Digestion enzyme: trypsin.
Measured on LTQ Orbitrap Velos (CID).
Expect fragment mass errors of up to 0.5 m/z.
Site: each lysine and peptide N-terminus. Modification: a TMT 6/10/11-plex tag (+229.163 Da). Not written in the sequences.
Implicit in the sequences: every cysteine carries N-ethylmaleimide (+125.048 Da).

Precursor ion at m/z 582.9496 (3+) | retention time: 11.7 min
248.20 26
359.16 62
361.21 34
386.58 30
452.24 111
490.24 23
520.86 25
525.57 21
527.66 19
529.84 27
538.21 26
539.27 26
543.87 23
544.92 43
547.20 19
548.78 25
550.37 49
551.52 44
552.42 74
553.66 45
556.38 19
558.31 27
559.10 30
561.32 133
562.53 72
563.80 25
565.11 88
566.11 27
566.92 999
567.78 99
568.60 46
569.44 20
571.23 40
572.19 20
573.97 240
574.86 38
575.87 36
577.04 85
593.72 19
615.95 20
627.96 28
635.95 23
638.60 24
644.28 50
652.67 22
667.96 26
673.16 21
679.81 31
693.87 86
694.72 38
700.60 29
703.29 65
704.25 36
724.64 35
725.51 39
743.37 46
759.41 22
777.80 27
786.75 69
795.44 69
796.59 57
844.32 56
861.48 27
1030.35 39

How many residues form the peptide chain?
Number of residues: 13.

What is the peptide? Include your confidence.
GCEAEADRAEVSR (prob. 99%)

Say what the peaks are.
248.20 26 ?
359.16 62 y6++
361.21 34 y3
386.58 30 ?
452.24 111 y8++
490.24 23 y4
520.86 25 ?
525.57 21 ?
527.66 19 ?
529.84 27 ?
538.21 26 ?
539.27 26 ?
543.87 23 ?
544.92 43 ?
547.20 19 ?
548.78 25 ?
550.37 49 ?
551.52 44 ?
552.42 74 y10++
553.66 45 ?
556.38 19 ?
558.31 27 ?
559.10 30 ?
561.32 133 y5
562.53 72 ?
563.80 25 ?
565.11 88 ?
566.11 27 ?
566.92 999 ?
567.78 99 ?
568.60 46 ?
569.44 20 ?
571.23 40 ?
572.19 20 ?
573.97 240 ?
574.86 38 ?
575.87 36 ?
577.04 85 p-H2O+++
593.72 19 ?
615.95 20 ?
627.96 28 ?
635.95 23 ?
638.60 24 ?
644.28 50 b3
652.67 22 ?
667.96 26 ?
673.16 21 ?
679.81 31 ?
693.87 86 b10++
694.72 38 ?
700.60 29 ?
703.29 65 ?
704.25 36 ?
724.64 35 ?
725.51 39 ?
743.37 46 b11++
759.41 22 ?
777.80 27 ?
786.75 69 ?
795.44 69 ?
796.59 57 ?
844.32 56 b5
861.48 27 ?
1030.35 39 b7

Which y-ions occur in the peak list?
y3, y4, y5, y6, y8 and y10.